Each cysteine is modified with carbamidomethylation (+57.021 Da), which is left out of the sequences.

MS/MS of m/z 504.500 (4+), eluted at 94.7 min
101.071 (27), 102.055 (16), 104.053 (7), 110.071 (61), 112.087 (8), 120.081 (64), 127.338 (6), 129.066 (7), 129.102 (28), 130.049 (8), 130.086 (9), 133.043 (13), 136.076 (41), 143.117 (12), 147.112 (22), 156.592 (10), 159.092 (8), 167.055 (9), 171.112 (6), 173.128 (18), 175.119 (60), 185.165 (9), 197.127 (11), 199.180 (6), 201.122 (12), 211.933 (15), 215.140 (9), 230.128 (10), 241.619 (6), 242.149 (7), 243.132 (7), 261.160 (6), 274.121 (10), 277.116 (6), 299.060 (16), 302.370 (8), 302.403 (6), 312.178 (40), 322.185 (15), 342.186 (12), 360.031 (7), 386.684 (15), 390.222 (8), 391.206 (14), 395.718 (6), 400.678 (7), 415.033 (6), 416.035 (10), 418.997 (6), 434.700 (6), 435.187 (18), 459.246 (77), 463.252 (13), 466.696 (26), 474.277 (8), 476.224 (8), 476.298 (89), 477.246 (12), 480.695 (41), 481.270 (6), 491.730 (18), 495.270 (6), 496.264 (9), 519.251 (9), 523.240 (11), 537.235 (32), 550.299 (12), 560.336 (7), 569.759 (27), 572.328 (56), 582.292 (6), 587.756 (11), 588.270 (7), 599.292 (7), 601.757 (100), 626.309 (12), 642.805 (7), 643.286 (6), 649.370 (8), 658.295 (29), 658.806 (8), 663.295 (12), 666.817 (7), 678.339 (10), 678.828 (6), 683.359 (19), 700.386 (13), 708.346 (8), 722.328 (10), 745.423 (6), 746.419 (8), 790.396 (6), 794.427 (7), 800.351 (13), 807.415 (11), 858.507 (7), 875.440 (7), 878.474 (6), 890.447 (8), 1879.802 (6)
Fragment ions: 175.12 [y1], 312.18 [y2], 156.59 [y2++], 459.25 [y3], 230.13 [y3++], 572.33 [y4], 700.39 [y5], 435.19 [b3], 663.30 [b5], 800.35 [b6], 400.68 [b6++], 480.70 [b7++], 537.24 [b8++], 601.76 [b9++], 658.30 [b10++], 722.33 [b11++], 683.36 [y5-NH3], 342.19 [y5-NH3++], 463.25 [y7-NH3++], 599.29 [b5-CH4SO], 215.14 [int(LE-CO)], 242.15 [int(LQ)], 243.13 [int(LE)], 261.16 [int(LF)], 274.12 [int(CL)], 101.07 [Imm-Q], 102.06 [Imm-E], 104.05 [Imm-M], 110.07 [Imm-H], 112.09 [Imm-R-NH3], 120.08 [Imm-F], 133.04 [Imm-C(cam)], 658.81 [b10++ iso1]
Best candidate: RMM(+15.99)LDHCLELQLFHR
Reliability: 50%
Close rivals: RM(+15.99)MLDHCLELQLFHR (confidence 50%)
The site of the modification is ambiguous.
Precursor neutral mass: 2013.971 Da

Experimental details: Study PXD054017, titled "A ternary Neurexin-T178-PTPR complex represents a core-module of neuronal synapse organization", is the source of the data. Species listed for the study: Mus musculus and Rattus norvegicus. Sample conditions: material: brain membrane fraction; treatment: none (input membranes); method: Q Exactive HF-X, HCD top25. Protein cleavage by trypsin. Fragmentation: HCD.